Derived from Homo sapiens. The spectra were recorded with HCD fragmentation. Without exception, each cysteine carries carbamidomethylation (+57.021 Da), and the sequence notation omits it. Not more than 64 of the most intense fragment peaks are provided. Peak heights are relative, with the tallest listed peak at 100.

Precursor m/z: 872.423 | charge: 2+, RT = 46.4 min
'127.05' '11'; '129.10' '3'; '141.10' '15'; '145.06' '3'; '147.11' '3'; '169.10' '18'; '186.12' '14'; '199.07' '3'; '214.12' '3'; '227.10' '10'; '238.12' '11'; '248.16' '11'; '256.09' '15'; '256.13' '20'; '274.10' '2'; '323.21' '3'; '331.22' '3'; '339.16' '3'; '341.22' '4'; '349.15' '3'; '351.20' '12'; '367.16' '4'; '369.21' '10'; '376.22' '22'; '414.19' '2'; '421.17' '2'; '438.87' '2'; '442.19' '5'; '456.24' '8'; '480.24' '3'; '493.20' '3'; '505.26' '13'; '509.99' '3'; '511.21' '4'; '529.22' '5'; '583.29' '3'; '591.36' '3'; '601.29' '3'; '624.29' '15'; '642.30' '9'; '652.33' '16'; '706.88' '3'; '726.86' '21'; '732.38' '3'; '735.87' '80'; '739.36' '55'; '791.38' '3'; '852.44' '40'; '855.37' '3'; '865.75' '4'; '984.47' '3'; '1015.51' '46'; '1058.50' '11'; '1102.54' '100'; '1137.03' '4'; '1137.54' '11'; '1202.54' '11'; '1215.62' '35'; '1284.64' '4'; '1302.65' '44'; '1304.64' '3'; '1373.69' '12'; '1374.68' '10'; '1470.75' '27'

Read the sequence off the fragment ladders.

The precursor at m/z 872.423 with charge 2+ has a neutral mass of 1742.831 Da.

Here is the y series, read from the C-terminus and starting from water plus a proton (19.018):
y1 147.11: +128.09 = K
y2 248.16: +101.05 = T
y? 376.22: +128.06 = a mass that would fit Q, or A + G
y? 505.26: +129.04 = E
y? 652.33: +147.07 = F
y? 739.36: +87.03 = S
y? 852.44: +113.08 = L/I
y? 1015.51: +163.07 = Y
y? 1102.54: +87.03 = S
y? 1215.62: +113.08 = L/I
y? 1302.65: +87.03 = S
y? 1373.69: +71.04 = A
y? 1470.75: +97.06 = P
From the end of the y ladder to the whole peptide (MH+): 273.09 = a gap of unknown composition

b series, reading in from the N-terminus, initial value a proton (1.007):
b2 145.06: +144.05 = a mass that would fit G + S
b3 274.10: +129.04 = E
b5 442.19: +168.09 = a mass that would fit A + P
b6 529.22: +87.03 = S
b7 642.30: +113.08 = L/I

From these steps alone: [144.05]EPASLSYLSFE[128.06]TK. L = Leu or Ile.

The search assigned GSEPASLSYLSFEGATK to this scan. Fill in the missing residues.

Gap 144.05 -> GS (144.053)
Gap 128.06 -> GA (128.059)
Peptide mass: 1742.836 Da (calculated).

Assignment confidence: high, 99%
Peak annotations: y1 +K = 147.11, y2 +T = 248.16, y4 +GA = 376.22, y5 +E = 505.26, y6 +F = 652.33, y7 +S = 739.36, y8 +L = 852.44, y9 +Y = 1015.51, y10 +S = 1102.54, y11 +L = 1215.62, y12 +S = 1302.65, y13 +A = 1373.69, y14 +P = 1470.75, y14²⁺ = 735.87, b2 +GS = 145.06, b3 +E = 274.10, b5 +PA = 442.19, b6 +S = 529.22, b7 +L = 642.30, y1-H2O = 129.10, y12-H2O = 1284.64, y14-H2O²⁺ = 726.86, y15-H2O²⁺ = 791.38, b2-H2O = 127.05, b3-H2O = 256.09, b6-H2O = 511.21, b7-H2O = 624.29, a5 = 414.19, internal PA-CO = 141.10, internal PA = 169.10, internal EP = 227.10, internal PAS-H2O = 238.12, internal PAS = 256.13, internal PASL = 369.21, internal SFEG = 421.17, internal PASLS = 456.24